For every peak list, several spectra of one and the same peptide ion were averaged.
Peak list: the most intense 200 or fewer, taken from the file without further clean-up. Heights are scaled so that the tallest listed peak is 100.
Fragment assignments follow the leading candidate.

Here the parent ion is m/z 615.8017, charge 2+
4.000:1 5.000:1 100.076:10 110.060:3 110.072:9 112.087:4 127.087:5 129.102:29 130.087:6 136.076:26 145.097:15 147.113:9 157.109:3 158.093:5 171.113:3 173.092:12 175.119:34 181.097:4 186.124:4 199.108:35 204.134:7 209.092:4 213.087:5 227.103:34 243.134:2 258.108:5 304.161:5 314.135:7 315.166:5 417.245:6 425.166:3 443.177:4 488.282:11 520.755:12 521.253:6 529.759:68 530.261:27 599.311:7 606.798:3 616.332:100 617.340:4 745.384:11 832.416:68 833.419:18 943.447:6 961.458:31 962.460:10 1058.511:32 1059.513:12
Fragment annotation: 175.12 = y1+; 304.16 = y2+; 417.25 = y3+; 488.28 = y4+; 745.38 = y6+; 832.42 = y7+; 961.46 = y8+; 1058.51 = y9+; 529.76 = y9++; 173.09 = b2+; 157.11 = y1-H2O+; 158.09 = y1-NH3+; 599.31 = y5-NH3+; 943.45 = y8-H2O+; 520.76 = y9-H2O++; 145.10 = a2+; 606.80 = precursor-H2O++; 171.11 = internal TP-CO; 181.10 = internal TP-H2O; 199.11 = internal TP; 209.09 = internal PE-H2O; 227.10 = internal PE; 243.13 = internal LE; 258.11 = internal EQ; 314.14 = internal PES; 443.18 = internal PESE; 112.09 = immonium R-NH3; 521.25 = y9-H2O++ M+1; 530.26 = y9++ M+1; 833.42 = y7+ M+1; 962.46 = y8+ M+1; 1059.51 = y9+ M+1
Suggested sequence: ATPESEQALER (very strong, 99%)
Formula: C50H83N15O21
Share of listed intensity explained: 69%
Bond coverage: 8 of 10
Order taken from the database: A1-T2, E6-Q7

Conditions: organism=Escherichia coli. Precursors were fragmented using HCD.